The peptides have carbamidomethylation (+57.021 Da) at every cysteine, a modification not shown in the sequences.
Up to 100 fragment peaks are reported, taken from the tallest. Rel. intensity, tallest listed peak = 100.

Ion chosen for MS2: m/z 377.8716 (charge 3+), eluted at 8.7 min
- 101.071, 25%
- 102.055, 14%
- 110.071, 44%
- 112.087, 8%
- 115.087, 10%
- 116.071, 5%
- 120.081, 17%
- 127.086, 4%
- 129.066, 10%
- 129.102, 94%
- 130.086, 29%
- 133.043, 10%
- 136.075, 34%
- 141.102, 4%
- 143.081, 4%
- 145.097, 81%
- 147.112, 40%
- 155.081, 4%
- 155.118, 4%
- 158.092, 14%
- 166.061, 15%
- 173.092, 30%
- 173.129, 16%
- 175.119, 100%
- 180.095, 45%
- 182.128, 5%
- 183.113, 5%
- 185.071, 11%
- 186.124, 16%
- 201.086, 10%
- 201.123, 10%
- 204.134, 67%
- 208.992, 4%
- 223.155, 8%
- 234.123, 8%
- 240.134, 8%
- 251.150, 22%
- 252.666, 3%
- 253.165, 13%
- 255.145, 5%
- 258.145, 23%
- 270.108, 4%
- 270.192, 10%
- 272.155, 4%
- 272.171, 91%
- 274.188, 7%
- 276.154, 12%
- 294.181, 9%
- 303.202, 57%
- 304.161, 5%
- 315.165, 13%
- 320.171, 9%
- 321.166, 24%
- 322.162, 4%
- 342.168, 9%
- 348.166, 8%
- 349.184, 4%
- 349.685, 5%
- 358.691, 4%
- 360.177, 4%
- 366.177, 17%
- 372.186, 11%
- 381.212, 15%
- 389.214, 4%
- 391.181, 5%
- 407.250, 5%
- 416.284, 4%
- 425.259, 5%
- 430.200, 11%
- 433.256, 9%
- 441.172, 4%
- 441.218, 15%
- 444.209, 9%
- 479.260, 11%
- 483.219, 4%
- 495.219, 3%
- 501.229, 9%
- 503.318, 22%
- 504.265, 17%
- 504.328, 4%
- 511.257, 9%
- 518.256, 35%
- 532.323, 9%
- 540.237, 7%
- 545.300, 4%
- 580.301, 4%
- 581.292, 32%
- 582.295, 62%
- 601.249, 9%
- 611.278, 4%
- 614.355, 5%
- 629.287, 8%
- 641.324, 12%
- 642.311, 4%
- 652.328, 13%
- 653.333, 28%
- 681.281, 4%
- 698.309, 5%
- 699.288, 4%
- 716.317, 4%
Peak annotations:
y1 +K	147.112
y2 +G	204.134
y3 +V	303.202
y4 +I	416.284
y5 +S	503.318
b2 +KG	186.124
b3 +E	315.165
b4 +E	444.209
b5 +G	501.229
b6 +Q	629.287
b7 +S	716.317
y1-H2O	129.102
y1-NH3	130.086
y6-NH3	614.355
b5-H2O	483.219
b6-H2O	611.278
b7-H2O	698.309
b7-NH3	699.288
imm(Q)	101.071
imm(E)	102.055
What it could be:
  KGEEGQSIVGK: firm
Formula: C47H82N14O18
Theoretical neutral mass: 1130.5932 Da
Mass error: -0.2 ppm
Backbone bonds with an ion: 9 of 10
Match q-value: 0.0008
Protein match: Unconventional myosin-XVIIIb (MYO18B, Q8IUG5)
Position in protein: 233-243
Species: Homo sapiens
Measured neutral mass: 1130.593 Da
Stretches of unproven order: K1-G2

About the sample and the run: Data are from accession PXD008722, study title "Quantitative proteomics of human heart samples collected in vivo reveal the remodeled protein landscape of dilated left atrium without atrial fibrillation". The sample under study is from Homo sapiens. Recorded for this sample: material: right atrium biopsy; clinical group: mitral valve regurgitation; fraction: 8. Proteins were digested with trypsin. The mass spectrometer used was Q Exactive, with HCD as the fragmentation method.